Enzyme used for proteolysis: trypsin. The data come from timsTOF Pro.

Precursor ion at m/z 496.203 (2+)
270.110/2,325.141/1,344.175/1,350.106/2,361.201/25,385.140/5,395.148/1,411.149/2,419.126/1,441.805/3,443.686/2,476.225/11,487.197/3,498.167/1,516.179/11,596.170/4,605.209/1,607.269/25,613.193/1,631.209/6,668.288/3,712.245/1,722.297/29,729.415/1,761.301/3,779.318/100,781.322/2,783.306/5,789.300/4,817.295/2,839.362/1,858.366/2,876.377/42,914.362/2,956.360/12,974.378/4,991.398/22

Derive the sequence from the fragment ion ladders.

Precursor record: m/z 496.203 | charge 2+ | neutral mass 990.391 Da.

Here is the y series, read from the C-terminus and starting from water plus a proton (19.018):
y2 361.201: +342.183 = a gap that fits R + W (order open)
y3 476.225: +115.024 = D
y4 607.269: +131.044 = M
y5 722.297: +115.028 = D
y6 779.318: +57.021 = G
y7 876.377: +97.059 = P
Gap from the last y ion to MH+: 115.02 = D

Series: b; read from: N-terminus; start: a proton (1.007):
b(n) 270.110: +269.103 = an unread stretch
b(n) 385.140: +115.030 = D
b(n) 516.179: +131.039 = M
b(n) 631.209: +115.030 = D
b(n) 817.295: +186.086 = W
The whole peptide (MH+ - H2O) lies 156.09 above the last b ion, matching R

The matched peptide is DPGDMDWR, calculated mass 990.387 Da.

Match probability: 99%
Assigned peaks: [(779.32, "y6+"), (876.38, "y7+"), (722.30, "y5+"), (361.20, "y2+"), (607.27, "y4+"), (991.40, "parent+"), (476.23, "y3+"), (516.18, "b5+"), (631.21, "b6+"), (385.14, "b4+"), (761.30, "y6-H2O+"), (487.20, "parent-H2O++"), (858.37, "y7-H2O+"), (270.11, "b3+"), (817.30, "b7+"), (498.17, "b5-H2O+"), (419.13, "int(GDMD)"), (613.19, "b6-H2O+"), (344.18, "y2-NH3+")]